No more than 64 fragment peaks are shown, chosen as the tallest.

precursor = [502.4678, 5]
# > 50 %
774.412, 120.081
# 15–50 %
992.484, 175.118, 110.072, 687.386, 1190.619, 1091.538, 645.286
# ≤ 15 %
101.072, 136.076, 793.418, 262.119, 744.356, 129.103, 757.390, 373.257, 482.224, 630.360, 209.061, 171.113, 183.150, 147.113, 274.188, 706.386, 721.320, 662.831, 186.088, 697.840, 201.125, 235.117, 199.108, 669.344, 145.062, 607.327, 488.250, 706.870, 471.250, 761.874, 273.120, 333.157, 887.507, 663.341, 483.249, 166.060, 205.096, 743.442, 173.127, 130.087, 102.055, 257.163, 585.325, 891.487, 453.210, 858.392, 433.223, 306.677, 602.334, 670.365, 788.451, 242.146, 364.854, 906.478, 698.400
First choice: PTPHLDGHHVVFGQVISGQEVVR
Reliability: confident, 99%
PTMs: none; Formula: C112H174N34O32; Calculated monoisotopic mass: 2507.3033 Da; Precursor mass error: -0.3 ppm; Matched intensity: 64%; Cleavages seen: 15 of 22; Organism: Rattus norvegicus; Observed mass: 2507.303 Da
Assignments: immonium Q 101.072, immonium E 102.055, immonium H 110.072, immonium F 120.081, int SG 145.062, a2 171.113, y1 175.118, int GQ 186.088, b2 199.108, int IS 201.125, int FG 205.096, y2-NH3 257.163, int SGQ 273.120, y2 274.188, y5-H2O++ 306.677, int FGQ 333.157, y3 373.257, b4 433.223, y5 630.360, b12++ 669.344, y6-NH3 670.365, y6 687.386, b13++ 697.840, y7-NH3 757.390, b14++ 761.874, y7 774.412, y8 887.507, b9 992.484, b10 1091.538, b11 1190.619

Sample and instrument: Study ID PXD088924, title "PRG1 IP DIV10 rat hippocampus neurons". Derived from Rattus norvegicus. Conditions of this sample: material: primary hippocampal neurons, immunoprecipitate; time: 10 days in vitro. The protein sample was treated with trypsin for digestion. Instrument of acquisition: Q Exactive HF-X. Fragments with a clear isotope pattern were recalculated as singly charged ions.